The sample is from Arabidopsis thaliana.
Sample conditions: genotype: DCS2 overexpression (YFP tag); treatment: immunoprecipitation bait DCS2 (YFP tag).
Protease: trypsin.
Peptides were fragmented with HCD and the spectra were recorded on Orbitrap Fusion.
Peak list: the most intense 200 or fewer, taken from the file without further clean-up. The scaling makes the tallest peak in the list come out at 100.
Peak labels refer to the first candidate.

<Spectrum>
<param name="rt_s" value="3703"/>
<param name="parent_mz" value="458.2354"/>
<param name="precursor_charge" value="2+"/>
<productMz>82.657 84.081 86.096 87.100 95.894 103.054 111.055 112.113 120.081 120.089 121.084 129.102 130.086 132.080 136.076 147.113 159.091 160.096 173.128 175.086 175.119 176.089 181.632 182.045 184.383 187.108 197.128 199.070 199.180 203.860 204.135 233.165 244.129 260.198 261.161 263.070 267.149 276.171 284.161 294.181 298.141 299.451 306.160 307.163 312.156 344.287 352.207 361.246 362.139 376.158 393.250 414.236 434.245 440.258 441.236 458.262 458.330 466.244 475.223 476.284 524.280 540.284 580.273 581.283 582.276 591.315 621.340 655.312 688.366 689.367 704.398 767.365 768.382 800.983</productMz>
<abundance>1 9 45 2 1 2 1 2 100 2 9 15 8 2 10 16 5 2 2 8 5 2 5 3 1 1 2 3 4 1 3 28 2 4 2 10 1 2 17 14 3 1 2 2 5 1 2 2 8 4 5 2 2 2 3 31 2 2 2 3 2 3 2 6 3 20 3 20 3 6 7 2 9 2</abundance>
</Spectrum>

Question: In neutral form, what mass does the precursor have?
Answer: Evaluating 2 × (m/z − 1.00728) gives 914.456 Da.

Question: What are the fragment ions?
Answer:
147.113,y1 +K
294.181,y2 +F
393.250,y3 +V
540.284,y4 +M(ox)
655.312,y5 +D
261.161,b2 +FI
129.102,y1-H2O
130.086,y1-NH3
276.171,y2-H2O
476.284,y4-CH4SO
591.315,y5-CH4SO
704.398,y6-CH4SO
233.165,a2
263.070,int(DM(ox))
362.139,int(DM(ox)V)
475.223,int(IDM(ox)V)
84.081,immonium K-NH3
86.096,immonium L/I
120.081,immonium F
87.100,immonium L/I isotope
121.084,immonium F isotope

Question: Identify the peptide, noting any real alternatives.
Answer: FIDM(ox)VFK (secure)